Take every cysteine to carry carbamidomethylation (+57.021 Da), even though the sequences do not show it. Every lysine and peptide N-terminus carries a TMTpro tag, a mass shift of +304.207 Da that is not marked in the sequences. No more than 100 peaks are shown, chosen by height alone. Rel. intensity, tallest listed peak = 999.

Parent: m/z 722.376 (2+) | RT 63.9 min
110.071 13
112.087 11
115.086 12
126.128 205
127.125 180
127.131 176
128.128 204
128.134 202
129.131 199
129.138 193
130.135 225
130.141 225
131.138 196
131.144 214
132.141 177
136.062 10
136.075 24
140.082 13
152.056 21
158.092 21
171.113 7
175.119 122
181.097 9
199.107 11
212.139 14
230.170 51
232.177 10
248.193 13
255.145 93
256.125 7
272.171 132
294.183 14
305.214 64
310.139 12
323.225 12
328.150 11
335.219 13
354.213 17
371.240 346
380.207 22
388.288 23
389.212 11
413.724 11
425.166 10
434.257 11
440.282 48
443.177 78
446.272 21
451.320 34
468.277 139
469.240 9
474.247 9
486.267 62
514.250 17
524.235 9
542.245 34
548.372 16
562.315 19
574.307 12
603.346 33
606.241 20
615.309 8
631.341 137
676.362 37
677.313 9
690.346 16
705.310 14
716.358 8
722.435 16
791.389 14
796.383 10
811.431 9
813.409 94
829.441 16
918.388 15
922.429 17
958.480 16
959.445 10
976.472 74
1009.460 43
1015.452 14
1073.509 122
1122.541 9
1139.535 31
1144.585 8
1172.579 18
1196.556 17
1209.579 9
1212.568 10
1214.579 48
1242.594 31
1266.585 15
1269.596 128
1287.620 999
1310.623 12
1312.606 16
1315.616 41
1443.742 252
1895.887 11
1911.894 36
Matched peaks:
175.119,y1 +R
272.171,y2 +P
371.240,y3 +V
486.267,y4 +D
615.309,y5 +E
716.358,y6 +T
813.409,y7 +P
976.472,y8 +Y
468.277,b1 +Y
631.341,b2 +Y
829.441,b4 +PT
958.480,b5 +E
1073.509,b6 +D
1172.579,b7 +V
158.092,y1-17
255.145,y2-17
354.213,y3-17
469.240,y4-17
796.383,y7-17
959.445,y8-17
811.431,b4-18
440.282,a1
603.346,a2
1144.585,a7
1443.742,prec
310.139,internal-PTE-18
328.150,internal-PTE
443.177,internal-PTED
542.245,internal-PTEDV
112.087,immonium R-17
136.075,immonium Y
305.214,whole tag
126.128,reporter
127.125,reporter
127.131,reporter
128.128,reporter
128.134,reporter
129.131,reporter
129.138,reporter
130.135,reporter
130.141,reporter
131.138,reporter
131.144,reporter
132.141,reporter
Potential peptides:
#1 YYPTEDVPR 99%
Mods: only the fixed ones; Calculated monoisotopic mass: 1442.7366 Da; Cleavages seen: 8 of 8; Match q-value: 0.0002; Protein: Large ribosomal subunit protein eL6 (Rpl6, P47911); Location: 123-131; Observed mass: 1442.737 Da

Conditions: Taxon: Mus musculus. Protein cleavage by trypsin. Spectra from Orbitrap Fusion Lumos.